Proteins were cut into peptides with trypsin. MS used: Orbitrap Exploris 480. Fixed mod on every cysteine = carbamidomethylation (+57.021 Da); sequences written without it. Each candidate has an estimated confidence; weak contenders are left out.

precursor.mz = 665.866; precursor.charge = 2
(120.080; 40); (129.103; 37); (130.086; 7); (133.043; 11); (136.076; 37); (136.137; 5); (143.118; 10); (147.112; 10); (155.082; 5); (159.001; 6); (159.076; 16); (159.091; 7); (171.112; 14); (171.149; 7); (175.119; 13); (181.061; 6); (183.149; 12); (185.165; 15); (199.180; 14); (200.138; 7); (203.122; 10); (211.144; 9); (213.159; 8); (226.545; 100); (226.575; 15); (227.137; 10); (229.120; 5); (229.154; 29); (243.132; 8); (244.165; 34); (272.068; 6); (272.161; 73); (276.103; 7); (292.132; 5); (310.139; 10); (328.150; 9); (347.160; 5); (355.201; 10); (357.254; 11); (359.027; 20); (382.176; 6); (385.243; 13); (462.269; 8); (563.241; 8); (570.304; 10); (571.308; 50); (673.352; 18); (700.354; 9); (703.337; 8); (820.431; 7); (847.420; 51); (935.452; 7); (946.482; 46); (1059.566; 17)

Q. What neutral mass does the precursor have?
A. (m/z − 1.00728) × 2 = 1329.717 Da.

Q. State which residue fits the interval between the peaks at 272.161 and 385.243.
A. That is a gap of 113.082, so it matches leucine or isoleucine (L/I) (residue mass 113.084).

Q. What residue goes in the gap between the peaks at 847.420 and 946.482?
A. The gap comes to 99.062. The residue that fits is valine (V), residue mass 99.068.

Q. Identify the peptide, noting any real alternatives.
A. TGLIVFEPTEPK [0.99]

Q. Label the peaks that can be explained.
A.
120.08 immonium F
129.10 y1-H2O
130.09 y1-NH3
143.12 int GL-CO
147.11 y1
159.08 b2
171.11 int GL
185.17 int IV-CO
213.16 int IV
227.14 y2-NH3
244.17 y2
272.16 b3
310.14 int EPT-H2O
328.15 int EPT
355.20 y3-H2O
385.24 b4
571.31 y5
700.35 y6
847.42 y7
946.48 y8
1059.57 y9

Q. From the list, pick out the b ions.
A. b2, b3 and b4.

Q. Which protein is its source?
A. Polysaccharide export protein (CBS1_08485, A0ABX5QT95), residues 353 to 364.

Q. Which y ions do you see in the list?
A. y1, y2, y5, y6, y7, y8 and y9.